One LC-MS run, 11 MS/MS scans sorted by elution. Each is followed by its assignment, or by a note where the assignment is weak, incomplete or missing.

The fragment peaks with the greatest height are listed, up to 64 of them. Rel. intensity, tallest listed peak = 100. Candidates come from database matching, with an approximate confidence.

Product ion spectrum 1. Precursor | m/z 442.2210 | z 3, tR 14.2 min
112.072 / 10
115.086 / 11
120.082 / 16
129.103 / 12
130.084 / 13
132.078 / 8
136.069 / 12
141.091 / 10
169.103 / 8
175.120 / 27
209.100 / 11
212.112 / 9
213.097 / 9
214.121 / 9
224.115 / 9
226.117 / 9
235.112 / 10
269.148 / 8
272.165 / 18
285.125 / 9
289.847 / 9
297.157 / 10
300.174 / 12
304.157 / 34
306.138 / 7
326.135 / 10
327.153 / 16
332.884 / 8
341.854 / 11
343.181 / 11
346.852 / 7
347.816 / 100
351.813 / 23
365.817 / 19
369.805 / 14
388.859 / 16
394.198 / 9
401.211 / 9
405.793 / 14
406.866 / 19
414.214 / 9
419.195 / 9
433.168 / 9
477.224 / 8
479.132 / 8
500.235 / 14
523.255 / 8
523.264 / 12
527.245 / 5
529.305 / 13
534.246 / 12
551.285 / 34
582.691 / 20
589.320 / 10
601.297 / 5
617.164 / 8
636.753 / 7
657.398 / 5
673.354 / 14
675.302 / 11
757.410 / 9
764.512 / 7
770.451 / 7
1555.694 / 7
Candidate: WRAHVNAADER
How sure: 75%
Alternatives: -
Fragment annotation:
175.120,y1
304.157,y2
419.195,y3
551.285,b4
675.302,y6

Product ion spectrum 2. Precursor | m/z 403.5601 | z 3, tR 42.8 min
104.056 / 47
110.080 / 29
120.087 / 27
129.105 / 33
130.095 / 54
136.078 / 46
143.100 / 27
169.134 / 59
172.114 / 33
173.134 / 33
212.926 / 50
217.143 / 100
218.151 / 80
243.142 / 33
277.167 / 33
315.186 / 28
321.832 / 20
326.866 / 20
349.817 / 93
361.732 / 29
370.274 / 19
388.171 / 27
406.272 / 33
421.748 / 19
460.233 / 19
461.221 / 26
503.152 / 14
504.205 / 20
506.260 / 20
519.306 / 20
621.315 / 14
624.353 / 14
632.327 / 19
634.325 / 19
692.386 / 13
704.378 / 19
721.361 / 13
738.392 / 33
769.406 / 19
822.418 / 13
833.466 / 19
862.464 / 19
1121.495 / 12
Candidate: no reliable match

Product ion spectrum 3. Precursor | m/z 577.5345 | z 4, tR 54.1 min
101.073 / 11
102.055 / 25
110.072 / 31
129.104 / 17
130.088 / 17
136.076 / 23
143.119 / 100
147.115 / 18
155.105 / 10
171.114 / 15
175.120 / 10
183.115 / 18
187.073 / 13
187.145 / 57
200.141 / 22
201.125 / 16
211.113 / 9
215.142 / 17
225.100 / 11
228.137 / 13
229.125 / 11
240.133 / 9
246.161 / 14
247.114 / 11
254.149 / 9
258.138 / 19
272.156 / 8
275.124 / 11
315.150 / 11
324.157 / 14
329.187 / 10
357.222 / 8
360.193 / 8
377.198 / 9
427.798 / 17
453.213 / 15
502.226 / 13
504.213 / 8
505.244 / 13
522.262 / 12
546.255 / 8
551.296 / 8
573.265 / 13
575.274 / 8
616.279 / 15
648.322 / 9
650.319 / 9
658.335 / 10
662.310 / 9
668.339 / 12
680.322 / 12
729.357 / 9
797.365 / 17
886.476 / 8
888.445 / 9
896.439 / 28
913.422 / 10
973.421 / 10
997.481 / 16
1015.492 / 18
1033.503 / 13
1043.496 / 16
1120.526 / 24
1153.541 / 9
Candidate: QYLDAAEVEGTEIRYGHEVK
How sure: 50%
Alternatives: -
Fragment annotation:
101.073,a1
102.055,E immonium
110.072,H immonium
129.104,y1-H2O
130.088,y1-NH3
136.076,Y immonium
147.115,y1
502.226,b4-H2O
551.296,y5-H2O
573.265,b5-H2O
662.310,b6

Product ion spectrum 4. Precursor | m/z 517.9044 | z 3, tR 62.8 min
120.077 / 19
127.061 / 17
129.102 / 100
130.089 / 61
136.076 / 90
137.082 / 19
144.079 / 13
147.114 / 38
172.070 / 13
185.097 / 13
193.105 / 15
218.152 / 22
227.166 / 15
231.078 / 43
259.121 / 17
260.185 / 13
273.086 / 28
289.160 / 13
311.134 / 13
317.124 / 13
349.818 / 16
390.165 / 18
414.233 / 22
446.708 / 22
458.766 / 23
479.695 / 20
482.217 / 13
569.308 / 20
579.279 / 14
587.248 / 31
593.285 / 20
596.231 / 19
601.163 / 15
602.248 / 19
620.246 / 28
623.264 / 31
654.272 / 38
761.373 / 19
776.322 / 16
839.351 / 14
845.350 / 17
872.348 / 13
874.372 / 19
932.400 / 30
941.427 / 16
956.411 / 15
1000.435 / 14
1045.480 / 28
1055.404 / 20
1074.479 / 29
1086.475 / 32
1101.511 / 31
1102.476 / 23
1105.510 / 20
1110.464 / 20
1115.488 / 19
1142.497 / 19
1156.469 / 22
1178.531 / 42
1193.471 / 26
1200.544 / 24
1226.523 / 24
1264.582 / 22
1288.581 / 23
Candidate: not identified

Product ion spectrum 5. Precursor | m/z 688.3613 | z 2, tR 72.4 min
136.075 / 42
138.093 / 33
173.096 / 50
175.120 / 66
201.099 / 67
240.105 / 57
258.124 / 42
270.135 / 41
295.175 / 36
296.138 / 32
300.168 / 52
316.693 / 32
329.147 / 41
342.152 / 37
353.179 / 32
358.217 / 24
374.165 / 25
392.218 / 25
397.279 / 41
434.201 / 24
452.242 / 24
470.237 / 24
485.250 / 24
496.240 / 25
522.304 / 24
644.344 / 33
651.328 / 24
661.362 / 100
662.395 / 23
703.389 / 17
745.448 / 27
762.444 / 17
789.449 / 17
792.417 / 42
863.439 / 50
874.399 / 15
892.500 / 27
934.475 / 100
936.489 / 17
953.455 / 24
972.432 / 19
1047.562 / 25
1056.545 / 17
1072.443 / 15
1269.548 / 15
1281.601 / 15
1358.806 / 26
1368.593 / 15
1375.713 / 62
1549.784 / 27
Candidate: AEQLAAMPLFER
How sure: 90%
Alternatives: -
Elemental formula: C61H98N16O18S | Explained intensity: 30%
Fragment annotation:
175.120,y1
329.147,b3
434.201,y3-NH3
496.240,b5-NH3
644.344,y5-NH3
661.362,y5
792.417,y6
863.439,y7
934.475,y8
1047.562,y9

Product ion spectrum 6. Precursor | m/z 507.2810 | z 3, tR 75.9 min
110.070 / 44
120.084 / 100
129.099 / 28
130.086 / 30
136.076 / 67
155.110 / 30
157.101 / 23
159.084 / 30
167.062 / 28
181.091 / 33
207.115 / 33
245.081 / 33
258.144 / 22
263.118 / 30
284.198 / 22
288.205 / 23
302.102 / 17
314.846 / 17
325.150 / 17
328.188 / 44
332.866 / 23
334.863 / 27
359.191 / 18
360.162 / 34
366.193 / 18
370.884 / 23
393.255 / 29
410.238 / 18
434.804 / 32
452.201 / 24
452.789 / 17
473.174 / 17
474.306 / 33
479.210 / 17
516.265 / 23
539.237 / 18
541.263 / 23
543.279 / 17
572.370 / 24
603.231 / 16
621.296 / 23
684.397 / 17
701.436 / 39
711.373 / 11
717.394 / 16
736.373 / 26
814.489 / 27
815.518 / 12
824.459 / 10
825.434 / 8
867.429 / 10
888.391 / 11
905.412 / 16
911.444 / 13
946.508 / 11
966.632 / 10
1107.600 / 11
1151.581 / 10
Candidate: not identified

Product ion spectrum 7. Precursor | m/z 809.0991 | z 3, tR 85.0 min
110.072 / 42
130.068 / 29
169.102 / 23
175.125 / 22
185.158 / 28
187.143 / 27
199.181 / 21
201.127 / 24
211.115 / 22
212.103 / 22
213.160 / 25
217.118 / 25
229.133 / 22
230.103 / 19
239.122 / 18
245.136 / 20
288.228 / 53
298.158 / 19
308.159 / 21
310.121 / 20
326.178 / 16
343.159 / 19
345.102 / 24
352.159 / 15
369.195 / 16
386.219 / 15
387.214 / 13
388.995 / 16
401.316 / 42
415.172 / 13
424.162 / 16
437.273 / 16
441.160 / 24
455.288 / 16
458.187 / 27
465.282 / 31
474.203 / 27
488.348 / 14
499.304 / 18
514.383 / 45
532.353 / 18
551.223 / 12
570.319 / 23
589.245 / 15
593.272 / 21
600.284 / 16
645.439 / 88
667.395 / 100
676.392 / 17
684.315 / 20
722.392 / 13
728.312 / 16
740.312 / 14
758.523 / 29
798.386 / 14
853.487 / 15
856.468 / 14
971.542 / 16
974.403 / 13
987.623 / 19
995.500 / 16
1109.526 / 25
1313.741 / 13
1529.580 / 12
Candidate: none found

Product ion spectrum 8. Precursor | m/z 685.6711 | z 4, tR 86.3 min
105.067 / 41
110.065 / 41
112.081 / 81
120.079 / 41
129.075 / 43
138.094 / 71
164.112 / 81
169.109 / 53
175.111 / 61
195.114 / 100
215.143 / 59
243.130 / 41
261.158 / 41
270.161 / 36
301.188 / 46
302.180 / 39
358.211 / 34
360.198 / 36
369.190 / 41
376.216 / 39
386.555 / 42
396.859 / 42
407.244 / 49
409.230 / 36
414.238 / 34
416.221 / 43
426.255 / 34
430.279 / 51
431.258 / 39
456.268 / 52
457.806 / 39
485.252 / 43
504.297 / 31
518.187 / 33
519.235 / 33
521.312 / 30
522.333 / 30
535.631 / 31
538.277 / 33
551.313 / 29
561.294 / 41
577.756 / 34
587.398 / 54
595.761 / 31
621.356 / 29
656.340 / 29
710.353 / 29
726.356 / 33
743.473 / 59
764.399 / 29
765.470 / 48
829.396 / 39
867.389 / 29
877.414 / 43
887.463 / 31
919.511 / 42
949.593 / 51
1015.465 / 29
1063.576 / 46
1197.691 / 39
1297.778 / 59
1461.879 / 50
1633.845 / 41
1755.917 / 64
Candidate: no reliable match

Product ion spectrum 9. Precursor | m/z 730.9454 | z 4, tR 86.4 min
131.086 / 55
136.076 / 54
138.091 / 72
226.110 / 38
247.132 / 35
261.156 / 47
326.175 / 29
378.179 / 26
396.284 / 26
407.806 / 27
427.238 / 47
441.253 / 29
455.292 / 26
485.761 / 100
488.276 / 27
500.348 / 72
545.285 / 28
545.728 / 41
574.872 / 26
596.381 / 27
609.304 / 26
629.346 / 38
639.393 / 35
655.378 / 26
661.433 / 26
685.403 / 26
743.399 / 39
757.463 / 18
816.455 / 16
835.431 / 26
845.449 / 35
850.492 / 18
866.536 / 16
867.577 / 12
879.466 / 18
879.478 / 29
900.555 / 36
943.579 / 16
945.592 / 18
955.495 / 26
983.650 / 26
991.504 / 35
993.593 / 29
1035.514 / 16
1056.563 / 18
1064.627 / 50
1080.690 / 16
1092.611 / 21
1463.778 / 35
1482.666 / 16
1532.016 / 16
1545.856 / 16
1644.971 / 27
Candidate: no reliable match

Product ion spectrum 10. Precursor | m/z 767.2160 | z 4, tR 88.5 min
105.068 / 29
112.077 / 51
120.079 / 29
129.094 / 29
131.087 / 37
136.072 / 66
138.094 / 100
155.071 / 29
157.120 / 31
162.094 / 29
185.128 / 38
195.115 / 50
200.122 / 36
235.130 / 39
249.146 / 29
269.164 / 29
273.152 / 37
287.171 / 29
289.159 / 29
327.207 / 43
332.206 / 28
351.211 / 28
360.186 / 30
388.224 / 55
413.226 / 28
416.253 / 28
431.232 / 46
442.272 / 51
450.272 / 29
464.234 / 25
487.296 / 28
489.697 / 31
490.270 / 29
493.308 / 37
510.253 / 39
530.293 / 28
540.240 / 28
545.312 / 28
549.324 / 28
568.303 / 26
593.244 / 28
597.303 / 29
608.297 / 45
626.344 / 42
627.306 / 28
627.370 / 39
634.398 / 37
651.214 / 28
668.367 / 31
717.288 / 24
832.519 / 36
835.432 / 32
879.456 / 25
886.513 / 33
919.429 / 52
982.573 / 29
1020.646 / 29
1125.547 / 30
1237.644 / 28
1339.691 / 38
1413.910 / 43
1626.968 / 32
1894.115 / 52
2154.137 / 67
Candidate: not identified

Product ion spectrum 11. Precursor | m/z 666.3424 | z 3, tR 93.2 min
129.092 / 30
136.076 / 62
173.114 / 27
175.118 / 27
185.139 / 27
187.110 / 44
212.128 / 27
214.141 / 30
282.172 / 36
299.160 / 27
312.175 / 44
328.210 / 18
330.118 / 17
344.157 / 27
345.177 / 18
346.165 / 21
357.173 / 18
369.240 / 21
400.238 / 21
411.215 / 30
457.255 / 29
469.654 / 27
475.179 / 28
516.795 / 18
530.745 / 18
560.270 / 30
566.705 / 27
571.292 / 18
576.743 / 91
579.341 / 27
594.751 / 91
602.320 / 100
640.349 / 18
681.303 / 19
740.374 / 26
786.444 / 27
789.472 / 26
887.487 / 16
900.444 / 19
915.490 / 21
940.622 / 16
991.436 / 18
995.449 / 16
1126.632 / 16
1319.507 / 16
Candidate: unidentified

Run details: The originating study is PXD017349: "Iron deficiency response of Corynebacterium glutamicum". Sample from Corynebacterium glutamicum ATCC 13032. Experimental condition: strain: ATCC 13032; genotype: wild type; material: cells; medium: glucose minimal medium; time: late exponential phase; treatment: regular iron; dose: 36 µM iron. The digestion used trypsin. Measurements were performed with TripleTOF 6600 as the instrument.